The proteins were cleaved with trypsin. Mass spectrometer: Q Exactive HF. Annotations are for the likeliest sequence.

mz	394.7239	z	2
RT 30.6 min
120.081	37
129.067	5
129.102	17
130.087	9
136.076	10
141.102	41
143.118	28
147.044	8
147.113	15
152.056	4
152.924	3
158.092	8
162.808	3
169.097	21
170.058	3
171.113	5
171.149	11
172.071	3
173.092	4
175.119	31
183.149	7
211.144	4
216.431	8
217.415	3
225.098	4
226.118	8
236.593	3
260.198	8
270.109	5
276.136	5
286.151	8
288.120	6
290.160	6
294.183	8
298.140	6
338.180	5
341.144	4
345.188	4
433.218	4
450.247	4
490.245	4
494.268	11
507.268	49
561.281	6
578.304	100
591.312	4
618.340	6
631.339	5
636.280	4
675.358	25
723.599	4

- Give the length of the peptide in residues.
  Residue count: 7.

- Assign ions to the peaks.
  175.119 [y1], 450.247 [y3], 507.268 [y4], 578.304 [y5], 675.358 [y6], 338.180 [y6++], 211.144 [b2], 158.092 [y1-NH3], 286.151 [y2-NH3], 433.218 [y3-NH3], 490.245 [y4-NH3], 561.281 [y5-NH3], 183.149 [a2], 129.067 [internal-AG], 141.102 [internal-PA-CO], 169.097 [internal-PA], 226.118 [internal-PAG], 276.136 [internal-FQ], 120.081 [immonium F]

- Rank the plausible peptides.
  LPAGFQR
Confidence: 98%

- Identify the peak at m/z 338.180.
  That peak, m/z 338.180, is y6++: the last 6 residues (PAGFQR), charge 2+.

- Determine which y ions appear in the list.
  y1, y3, y4, y5 and y6.

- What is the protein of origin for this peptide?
  Acetyl-coenzyme A carboxylase carboxyl transferase subunit beta (accD, B4EZF5, Proteus mirabilis), residues 243 to 249.